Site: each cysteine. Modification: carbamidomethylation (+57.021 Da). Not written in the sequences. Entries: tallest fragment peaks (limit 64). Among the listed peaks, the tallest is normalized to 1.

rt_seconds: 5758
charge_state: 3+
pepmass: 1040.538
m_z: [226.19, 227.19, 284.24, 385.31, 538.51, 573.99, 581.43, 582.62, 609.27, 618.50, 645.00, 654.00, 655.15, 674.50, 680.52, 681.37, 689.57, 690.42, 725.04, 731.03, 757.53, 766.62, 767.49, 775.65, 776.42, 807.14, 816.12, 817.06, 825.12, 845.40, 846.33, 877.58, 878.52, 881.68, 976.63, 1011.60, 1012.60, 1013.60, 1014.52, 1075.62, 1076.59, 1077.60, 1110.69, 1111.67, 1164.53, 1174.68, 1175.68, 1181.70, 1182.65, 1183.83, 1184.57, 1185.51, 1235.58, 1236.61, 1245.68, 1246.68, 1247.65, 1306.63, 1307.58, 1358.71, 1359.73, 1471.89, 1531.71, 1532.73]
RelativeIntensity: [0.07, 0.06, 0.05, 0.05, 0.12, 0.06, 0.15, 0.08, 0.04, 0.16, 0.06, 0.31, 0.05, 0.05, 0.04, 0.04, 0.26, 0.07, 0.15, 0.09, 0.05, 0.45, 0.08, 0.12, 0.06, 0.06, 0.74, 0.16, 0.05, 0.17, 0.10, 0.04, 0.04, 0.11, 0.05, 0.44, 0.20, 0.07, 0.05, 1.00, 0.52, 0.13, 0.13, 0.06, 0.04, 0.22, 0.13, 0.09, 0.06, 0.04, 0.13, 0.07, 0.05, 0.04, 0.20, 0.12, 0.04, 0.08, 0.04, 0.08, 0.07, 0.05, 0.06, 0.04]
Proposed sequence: AVLTM(ox)DETGTEAAAATVLLAVPYSM(ox)PPIVR, 90%
Mods: oxidation on M5 and oxidation on M25
Formula: C137H227N33O45S2
Monoisotopic mass: 3118.5930 Da
Bonds covered: 15 of 29
Residues whose order the peaks leave open: A1-L3, M5-T8, G9-E11, P22-M25, P26-R30
Matched peaks: 284.24: b3, 385.31: b4, 538.51: y9(2+), 581.43: y5, 582.62: y5 isotope, 618.50: b12(2+), 654.00: b13(2+), 689.57: b14(2+), 725.04: b15(2+), 766.62: b16-18(2+), 775.65: b16(2+), 816.12: b17-18(2+), 825.12: b17(2+), 877.58: b8, 881.68: b18(2+), 1075.62: y9, 1076.59: y9 isotope, 1164.53: b11, 1174.68: y10, 1175.68: y10 isotope, 1235.58: b12, 1236.61: b12 isotope, 1245.68: y11, 1246.68: y11 isotope, 1306.63: b13, 1307.58: b13 isotope, 1358.71: y12, 1471.89: y13, 1531.71: b16-18, 1532.73: b16-18 isotope

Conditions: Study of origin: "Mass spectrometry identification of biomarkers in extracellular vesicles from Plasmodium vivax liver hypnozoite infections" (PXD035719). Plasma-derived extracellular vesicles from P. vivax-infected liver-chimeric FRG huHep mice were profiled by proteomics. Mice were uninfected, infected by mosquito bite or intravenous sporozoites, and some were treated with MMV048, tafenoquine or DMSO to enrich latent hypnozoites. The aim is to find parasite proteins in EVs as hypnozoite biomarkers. The sample: material: plasma extracellular vesicles. Protease: trypsin. Instrument: Orbitrap Fusion Lumos; fragmentation: HCD. Fragment tolerance: 0.5 m/z.